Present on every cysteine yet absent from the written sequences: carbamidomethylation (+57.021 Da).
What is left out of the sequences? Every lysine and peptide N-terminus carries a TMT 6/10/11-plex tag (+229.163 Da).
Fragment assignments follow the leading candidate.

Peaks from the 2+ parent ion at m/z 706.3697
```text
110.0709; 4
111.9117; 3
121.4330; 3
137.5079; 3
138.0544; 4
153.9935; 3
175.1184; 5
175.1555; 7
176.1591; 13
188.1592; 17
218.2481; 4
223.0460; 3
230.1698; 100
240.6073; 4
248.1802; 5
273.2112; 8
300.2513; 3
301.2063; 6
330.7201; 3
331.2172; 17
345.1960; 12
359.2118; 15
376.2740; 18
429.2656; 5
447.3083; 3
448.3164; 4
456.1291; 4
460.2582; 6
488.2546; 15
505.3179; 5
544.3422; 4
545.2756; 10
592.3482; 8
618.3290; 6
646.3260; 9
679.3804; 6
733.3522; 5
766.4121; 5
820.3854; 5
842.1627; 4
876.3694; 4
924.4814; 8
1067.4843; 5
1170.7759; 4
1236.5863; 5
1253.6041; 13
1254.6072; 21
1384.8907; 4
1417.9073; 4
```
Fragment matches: cleaved tag (230.17), y1 (376.27), a1 (331.22), b2 (488.25), b1 (359.21), b3 (545.28), b4 (646.33), y7 (924.48), y3 (592.35), y4 (679.38), a4 (618.33), a2 (460.26), y2 (505.32), y5 (766.41), b5 (733.35), b6 (820.39)
Peptide candidates:
- EEGTSSSEK: firm, 99%
Mods: only the fixed ones
Chemical formula: C52[13C]8H100N12[15N]2O24
Theoretical neutral mass: 1410.7244 Da
Precursor error: +0.3 ppm
Neutral mass: 1410.725 Da

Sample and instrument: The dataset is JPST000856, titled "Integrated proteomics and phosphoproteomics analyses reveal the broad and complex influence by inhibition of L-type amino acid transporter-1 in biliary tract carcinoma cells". Biological source: Homo sapiens. Sample conditions: strain: KKU-100; material: biliary tract cancer cells; extract: whole proteome. Protein digestion was performed with trypsin. Instrument = Q Exactive.